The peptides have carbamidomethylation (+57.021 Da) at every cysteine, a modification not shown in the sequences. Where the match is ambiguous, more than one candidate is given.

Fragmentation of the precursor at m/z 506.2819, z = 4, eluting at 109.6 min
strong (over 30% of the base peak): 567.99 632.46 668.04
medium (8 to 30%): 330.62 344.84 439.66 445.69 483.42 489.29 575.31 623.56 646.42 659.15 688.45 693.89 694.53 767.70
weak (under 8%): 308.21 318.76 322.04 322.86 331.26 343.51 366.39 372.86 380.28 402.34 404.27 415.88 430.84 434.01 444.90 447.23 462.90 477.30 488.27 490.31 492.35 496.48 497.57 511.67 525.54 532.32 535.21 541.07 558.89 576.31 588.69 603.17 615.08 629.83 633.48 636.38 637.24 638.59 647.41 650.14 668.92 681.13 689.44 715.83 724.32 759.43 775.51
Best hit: IKDAFLAELKEQFSQVR
Probability correct: 0.99
Other possibilities: none
Mods: none
Source protein: Putative aldehyde dehydrogenase (SAV2122, Q99SD6)
Protein positions: 291-307
Protein's organism: Staphylococcus aureus
Order taken from the database: I1-F5, L9-Q12, Q15-R17
Matched peaks: 668.04 [y11 2+], 632.46 [y10 2+], 567.99 [y9 2+], 445.69 [y11 3+], 623.56 [y10-H2O 2+], 688.45 [b6], 693.89 [b12 2+], 489.29 [y4], 575.31 [b5], 344.84 [b6 2+], 483.42 [y12 3+], 767.70 [b13 2+], 402.34 [y3], 689.44 [b6 isotope], 490.31 [y4 isotope], 759.43 [b7], 636.38 [y5], 576.31 [b5 isotope]

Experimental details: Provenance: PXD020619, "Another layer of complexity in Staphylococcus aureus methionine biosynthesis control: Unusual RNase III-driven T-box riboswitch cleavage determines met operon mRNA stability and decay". Derived from Staphylococcus aureus subsp. aureus str. Newman. Digestion of the proteins employed trypsin. Acquired with CID fragmentation. Low-resolution MS/MS; allow 0.5 m/z on fragment masses.